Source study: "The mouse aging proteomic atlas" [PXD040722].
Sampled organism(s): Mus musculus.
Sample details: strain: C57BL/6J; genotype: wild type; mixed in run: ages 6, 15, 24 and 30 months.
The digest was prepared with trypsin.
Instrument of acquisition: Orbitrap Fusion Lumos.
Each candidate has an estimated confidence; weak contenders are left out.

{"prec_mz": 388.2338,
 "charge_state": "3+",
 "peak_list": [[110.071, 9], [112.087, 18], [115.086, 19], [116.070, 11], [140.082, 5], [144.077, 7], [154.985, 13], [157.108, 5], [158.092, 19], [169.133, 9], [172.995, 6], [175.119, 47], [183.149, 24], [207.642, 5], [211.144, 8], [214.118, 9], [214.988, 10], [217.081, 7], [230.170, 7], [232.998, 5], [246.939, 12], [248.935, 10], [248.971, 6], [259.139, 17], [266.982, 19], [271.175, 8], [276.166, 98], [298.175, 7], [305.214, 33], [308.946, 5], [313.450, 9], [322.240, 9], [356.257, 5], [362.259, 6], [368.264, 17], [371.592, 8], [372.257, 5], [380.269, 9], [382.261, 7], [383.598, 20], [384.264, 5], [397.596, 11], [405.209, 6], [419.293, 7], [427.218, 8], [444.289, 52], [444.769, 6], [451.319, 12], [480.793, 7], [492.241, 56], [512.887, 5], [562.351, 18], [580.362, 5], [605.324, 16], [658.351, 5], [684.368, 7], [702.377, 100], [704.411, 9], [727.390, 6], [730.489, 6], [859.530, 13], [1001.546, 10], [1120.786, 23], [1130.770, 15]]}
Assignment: [+304.2071]-RPISETR [0.80] / [+304.2071]-RPLSETR [0.20]
These differ only by I and L, which have the same mass.
Observed mass: 1161.680 Da
What each peak is for the leading candidate:
702.377 y6+
276.166 y2+
492.241 y4+
175.119 y1+
305.214 cleaved tag
158.092 y1-NH3+
112.087 R-NH3 immonium
259.139 y2-NH3+
605.324 y5+
271.175 b2-NH3++
427.218 internal PISE
298.175 internal PIS
684.368 y6-H2O+
405.209 y3+
157.108 y1-H2O+